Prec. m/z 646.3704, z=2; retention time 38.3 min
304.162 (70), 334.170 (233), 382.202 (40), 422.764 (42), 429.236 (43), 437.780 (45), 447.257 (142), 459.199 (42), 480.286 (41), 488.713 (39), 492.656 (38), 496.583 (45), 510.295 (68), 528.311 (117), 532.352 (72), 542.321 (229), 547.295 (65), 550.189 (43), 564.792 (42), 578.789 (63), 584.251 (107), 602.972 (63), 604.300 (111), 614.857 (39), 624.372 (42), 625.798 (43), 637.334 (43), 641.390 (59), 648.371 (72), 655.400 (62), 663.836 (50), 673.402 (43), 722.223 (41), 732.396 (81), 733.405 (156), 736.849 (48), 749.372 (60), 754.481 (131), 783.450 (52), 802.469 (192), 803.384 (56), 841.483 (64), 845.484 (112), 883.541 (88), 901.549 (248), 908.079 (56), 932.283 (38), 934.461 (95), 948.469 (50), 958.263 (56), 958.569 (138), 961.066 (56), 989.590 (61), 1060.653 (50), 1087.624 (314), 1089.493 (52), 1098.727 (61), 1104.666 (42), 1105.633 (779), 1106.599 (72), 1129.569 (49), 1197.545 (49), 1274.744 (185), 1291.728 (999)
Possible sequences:
1) SVFLIKGDKVW - near certain, 99%
Formula: C63H98N14O15 | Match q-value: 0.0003 | Precursor neutral mass: 1290.726 Da
Ion assignments:
ion	m/z
y2	304.162
y4	547.295
y5	604.300
y6	732.396
y7	845.484
y8	958.569
y9	1105.633
b3	334.170
b4	447.257
b10	1087.624
b4-H2O	429.236
b5-H2O	542.321
prec	1291.728

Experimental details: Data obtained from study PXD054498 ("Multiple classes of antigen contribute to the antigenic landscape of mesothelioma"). The sample analysed here came from Homo sapiens. The sample: material: pleural effusion cells; clinical group: epithelioid malignant pleural mesothelioma; extract: HLA class I peptides (W6/32 immunoprecipitation). Take into account that no protease digestion was applied to these peptides. Which instrument? Bruker Daltonics timsTOF series.